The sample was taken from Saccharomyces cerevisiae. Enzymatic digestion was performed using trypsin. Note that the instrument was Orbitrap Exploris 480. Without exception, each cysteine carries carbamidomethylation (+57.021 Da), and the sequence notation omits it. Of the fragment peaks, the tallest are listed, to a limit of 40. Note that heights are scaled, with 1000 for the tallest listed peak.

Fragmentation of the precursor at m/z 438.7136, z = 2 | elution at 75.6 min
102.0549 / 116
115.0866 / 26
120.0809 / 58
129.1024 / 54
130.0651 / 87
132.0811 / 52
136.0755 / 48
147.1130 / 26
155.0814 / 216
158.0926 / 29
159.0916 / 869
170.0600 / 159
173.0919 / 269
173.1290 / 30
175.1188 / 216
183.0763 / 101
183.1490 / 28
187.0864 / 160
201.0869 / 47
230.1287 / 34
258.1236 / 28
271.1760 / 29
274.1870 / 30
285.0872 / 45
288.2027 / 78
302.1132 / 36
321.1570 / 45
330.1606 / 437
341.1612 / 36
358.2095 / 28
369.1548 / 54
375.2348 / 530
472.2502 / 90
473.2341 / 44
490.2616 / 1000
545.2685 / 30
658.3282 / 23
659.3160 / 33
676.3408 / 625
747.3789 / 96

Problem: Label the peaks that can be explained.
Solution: {"175.1188": "y1", "288.2027": "y2", "375.2348": "y3", "490.2616": "y4", "676.3408": "y5", "747.3789": "y6", "201.0869": "b2", "158.0926": "y1-NH3", "271.1760": "y2-NH3", "358.2095": "y3-NH3", "472.2502": "y4-H2O", "473.2341": "y4-NH3", "658.3282": "y5-H2O", "659.3160": "y5-NH3", "330.1606": "y5-NH3(2+)", "183.0763": "b2-H2O", "369.1548": "b3-H2O", "102.0549": "a1", "173.0919": "a2", "230.1287": "internal AW-CO", "258.1236": "internal AW", "302.1132": "internal WD", "159.0916": "Imm-W"}

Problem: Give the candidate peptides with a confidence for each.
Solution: EAWDSIR, very strong